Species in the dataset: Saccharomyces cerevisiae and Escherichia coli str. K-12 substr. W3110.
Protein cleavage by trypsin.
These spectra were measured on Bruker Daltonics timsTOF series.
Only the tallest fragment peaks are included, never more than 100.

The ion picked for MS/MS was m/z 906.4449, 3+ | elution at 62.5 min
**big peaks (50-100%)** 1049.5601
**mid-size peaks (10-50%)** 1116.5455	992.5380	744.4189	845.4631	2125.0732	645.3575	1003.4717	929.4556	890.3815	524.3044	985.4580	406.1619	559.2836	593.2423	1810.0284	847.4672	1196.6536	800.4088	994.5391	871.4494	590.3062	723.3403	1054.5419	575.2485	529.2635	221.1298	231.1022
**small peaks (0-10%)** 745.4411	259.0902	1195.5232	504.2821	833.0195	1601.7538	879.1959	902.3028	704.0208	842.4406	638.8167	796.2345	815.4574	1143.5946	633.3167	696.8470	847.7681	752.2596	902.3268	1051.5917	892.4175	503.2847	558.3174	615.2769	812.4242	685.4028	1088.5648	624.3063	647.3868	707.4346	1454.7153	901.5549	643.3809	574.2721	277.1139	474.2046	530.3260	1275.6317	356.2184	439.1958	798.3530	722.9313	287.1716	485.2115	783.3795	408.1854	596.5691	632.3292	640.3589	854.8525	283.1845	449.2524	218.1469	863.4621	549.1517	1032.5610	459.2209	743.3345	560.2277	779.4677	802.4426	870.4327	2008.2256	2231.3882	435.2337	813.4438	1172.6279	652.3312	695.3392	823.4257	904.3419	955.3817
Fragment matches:
- 218.1469: y2 +AK
- 530.3260: y5 +NVV
- 645.3575: y6 +D
- 744.4189: y7 +V
- 845.4631: y8 +T
- 992.5380: y9 +F
- 1049.5601: y10 +G
- 1196.6536: y11 +F
- 1454.7153: y13 +EE
- 1601.7538: y14 +F
- 2125.0732: y19
- 593.2423: b6
- 890.3815: b9 +PAE
- 1003.4717: b10 +L
- 1116.5455: b11 +L
- 590.3062: y11-NH3++
- 1054.5419: y19-NH3++
- 575.2485: b6-H2O
- 743.3345: b8-H2O
- 985.4580: b10-H2O
- 221.1298: a2
- 259.0902: EE internal
- 277.1139: FE internal
- 356.2184: ELL internal
- 503.2847: ELLF internal
- 524.3044: PAELL internal
Interpretation: TFGESAPAELLFEEFGFTVDNVVAK
Match confidence: very high, 99%
Lower-ranked matches: -
Modifications: none | Elemental formula: C126H185N27O40 | Error: -5.3 ppm | Explained intensity: 48% | Cleavages seen: 13 of 24 | Protein: Transketolase 1 (tktA, P27302) | Position in protein: 634-658 | Species: Escherichia coli | Cleavage: one end was not made by the enzyme | Order taken from the database: T1-A6, P7-E9, N21-V23, A24-K25